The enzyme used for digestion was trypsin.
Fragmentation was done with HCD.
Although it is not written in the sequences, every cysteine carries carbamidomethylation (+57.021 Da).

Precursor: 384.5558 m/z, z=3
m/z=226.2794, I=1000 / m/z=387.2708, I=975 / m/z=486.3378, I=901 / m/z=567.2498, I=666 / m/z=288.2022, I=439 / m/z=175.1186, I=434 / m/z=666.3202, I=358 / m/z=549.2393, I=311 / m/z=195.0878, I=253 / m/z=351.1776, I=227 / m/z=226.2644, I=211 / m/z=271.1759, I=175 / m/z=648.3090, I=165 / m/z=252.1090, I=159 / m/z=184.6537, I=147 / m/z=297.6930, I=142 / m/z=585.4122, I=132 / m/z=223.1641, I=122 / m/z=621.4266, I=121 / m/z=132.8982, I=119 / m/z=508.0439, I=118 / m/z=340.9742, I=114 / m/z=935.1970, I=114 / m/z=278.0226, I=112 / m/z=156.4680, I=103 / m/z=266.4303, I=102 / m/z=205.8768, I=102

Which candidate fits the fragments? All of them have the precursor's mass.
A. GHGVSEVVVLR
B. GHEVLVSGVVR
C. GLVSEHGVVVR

Option A, GHGVSEVVVLR.

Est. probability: 99%
Annotated peaks:
y1	175.1186
b2	195.0878
b3	252.1090
y2-NH3	271.1759
y2	288.2022
b4	351.1776
y3	387.2708
y4	486.3378
b6-H2O	549.2393
b6	567.2498
y5	585.4122
b7-H2O	648.3090
b7	666.3202